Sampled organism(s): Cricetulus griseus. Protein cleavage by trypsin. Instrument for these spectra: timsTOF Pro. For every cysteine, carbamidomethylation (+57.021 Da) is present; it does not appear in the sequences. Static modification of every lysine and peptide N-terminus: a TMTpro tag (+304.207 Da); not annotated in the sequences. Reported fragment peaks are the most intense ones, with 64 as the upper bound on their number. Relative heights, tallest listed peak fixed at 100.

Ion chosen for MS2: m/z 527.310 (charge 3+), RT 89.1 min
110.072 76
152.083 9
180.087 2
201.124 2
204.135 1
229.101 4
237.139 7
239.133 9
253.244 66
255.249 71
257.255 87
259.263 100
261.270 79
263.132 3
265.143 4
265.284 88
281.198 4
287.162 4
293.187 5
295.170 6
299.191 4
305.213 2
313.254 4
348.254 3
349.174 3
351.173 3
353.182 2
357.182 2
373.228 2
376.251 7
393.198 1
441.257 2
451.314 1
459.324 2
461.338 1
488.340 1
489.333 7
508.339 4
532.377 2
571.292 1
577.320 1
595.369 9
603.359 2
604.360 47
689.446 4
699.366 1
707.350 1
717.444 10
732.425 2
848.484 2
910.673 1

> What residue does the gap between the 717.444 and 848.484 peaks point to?
A gap of 131.040 fits methionine (M), residue mass 131.040.

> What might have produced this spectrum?
ALDLMHSGK
Certainty: high, 99%

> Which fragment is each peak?
m/z 451.314: y1
m/z 508.339: y2
m/z 595.369: y3
m/z 732.425: y4
m/z 376.251: b1
m/z 489.333: b2
m/z 604.360: b3
m/z 717.444: b4
m/z 848.484: b5
m/z 348.254: a1
m/z 461.338: a2
m/z 689.446: a4
m/z 110.072: imm H
m/z 305.213: tag ion

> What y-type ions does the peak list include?
y1, y2, y3 and y4.